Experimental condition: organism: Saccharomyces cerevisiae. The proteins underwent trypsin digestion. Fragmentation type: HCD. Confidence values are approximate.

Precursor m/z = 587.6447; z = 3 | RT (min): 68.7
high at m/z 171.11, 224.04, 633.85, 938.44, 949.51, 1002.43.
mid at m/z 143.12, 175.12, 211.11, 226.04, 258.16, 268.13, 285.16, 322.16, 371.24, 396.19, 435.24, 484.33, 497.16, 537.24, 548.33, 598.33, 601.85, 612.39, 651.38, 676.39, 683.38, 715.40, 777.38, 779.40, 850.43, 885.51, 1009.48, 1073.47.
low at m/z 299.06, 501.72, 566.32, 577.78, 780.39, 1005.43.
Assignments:
y1 +R: 175.12
y2 +M[+15.9949]: 322.16
y3 +I: 435.24
y4 +L: 548.33
y9++: 598.33
y10++ +A: 633.85
y11++ +V: 683.38
b2 +IN[-17.0265]: 211.11
b3 +G: 268.13
b4 +Q: 396.19
y3-CH4SO: 371.24
y4-CH4SO: 484.33
y9-CH4SO++: 566.32
y10-CH4SO++: 601.85
y11-CH4SO++: 651.38
internal-GQV: 285.16
Best match: IN[-17.0265]GQVAERPQHLIM[+15.9949]R
Match confidence: favoured